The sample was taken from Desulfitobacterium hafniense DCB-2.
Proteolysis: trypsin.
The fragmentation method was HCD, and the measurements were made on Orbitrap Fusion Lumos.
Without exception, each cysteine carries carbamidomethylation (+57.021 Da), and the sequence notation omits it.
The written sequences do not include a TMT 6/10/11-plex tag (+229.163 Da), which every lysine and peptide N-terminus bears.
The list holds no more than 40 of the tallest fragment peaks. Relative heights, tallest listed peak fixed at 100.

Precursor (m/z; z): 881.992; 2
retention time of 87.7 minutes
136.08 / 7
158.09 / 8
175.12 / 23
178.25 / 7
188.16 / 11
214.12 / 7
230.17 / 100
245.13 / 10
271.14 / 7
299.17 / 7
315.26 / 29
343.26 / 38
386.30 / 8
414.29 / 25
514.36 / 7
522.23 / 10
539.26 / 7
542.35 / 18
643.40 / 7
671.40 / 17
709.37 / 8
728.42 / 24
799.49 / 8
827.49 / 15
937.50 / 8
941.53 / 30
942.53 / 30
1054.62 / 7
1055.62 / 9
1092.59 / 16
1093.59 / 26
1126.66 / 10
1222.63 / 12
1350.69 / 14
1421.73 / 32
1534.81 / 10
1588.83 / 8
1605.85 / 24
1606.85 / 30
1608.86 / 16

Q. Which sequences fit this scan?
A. LAQEGVNIAVNYSR (99%)

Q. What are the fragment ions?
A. immonium Y (136.08), y1-17 (158.09), y1 (175.12), int(VN) (214.12), intact tag (230.17), y2-17 (245.13), int(GVN) (271.14), int(NIA) (299.17), a1 (315.26), b1 (343.26), a2 (386.30), b2 (414.29), a3 (514.36), y4-17 (522.23), y4 (539.26), b3 (542.35), a4 (643.40), b4 (671.40), y6 (709.37), b5 (728.42), a6 (799.49), b6 (827.49), b7 (941.53), b7 13C (942.53), b8 (1054.62), b8 13C (1055.62), y10 (1092.59)

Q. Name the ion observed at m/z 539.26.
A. The m/z 539.26 peak is y4, meaning the last 4 residues (NYSR), charge 1+.

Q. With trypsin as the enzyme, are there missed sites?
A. None.

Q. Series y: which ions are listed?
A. y1, y4, y6 and y10.

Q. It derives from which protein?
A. Short-chain dehydrogenase/reductase SDR (Dhaf_3341, B8G2K9), residues 24 to 37.